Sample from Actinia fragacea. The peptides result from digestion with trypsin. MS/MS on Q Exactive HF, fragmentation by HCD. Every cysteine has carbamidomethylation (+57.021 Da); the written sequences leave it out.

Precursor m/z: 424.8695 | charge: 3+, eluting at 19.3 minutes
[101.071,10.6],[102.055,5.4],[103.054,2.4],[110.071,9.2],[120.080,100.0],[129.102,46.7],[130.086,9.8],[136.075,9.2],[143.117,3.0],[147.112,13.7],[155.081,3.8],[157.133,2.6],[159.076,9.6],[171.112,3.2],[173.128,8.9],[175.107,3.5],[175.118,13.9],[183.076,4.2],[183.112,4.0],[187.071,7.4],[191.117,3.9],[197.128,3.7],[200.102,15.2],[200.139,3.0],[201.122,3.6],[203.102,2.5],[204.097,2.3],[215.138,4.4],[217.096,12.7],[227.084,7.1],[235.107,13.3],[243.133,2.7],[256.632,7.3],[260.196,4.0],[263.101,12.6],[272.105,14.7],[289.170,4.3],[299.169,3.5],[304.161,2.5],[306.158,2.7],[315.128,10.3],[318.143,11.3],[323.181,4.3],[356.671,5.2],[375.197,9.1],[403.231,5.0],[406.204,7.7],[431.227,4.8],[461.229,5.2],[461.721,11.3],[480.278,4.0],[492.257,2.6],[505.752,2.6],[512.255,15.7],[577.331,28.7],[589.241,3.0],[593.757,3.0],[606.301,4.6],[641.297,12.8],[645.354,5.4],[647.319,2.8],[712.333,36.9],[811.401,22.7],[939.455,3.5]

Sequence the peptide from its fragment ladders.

Precursor at m/z 424.8695 and 3+, hence neutral mass 1271.587 Da.

Beginning at water plus a proton (19.018), read the y ions from the C-terminus:
y1 175.118: +156.100 = R
y2 304.161: +129.043 = E
y3 375.197: +71.036 = A
y4 512.255: +137.058 = H
y5 641.297: +129.042 = E
y6 712.333: +71.036 = A
y7 811.401: +99.068 = V
y8 939.455: +128.054 = Q
From the last y ion to the intact peptide (MH+): 333.14 = a gap, perhaps F + W

Sequence with mass gaps: [gap 333.14]QVAEHAER.

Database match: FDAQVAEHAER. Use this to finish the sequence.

FDA accounts for the 333.14 gap (calc. 333.132).
The peptide's calculated mass is 1271.589 Da.

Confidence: very strong, 99%
Assigned peaks: 101.07: Q immonium | 102.06: E immonium | 110.07: H immonium | 120.08: F immonium | 143.12: internal VA-CO | 159.08: internal DA-CO | 171.11: internal VA | 175.12: y1+ | 187.07: internal DA | 200.10: internal AQ | 235.11: a2+ | 256.63: y4++ | 263.10: b2+ | 299.17: internal AQV | 304.16: y2+ | 315.13: internal DAQ | 356.67: y6++ | 375.20: y3+ | 406.20: y7++ | 461.23: y8-H2O++ | 461.72: y8-NH3++ | 505.75: y9++ | 512.26: y4+ | 641.30: y5+ | 712.33: y6+ | 811.40: y7+ | 939.46: y8+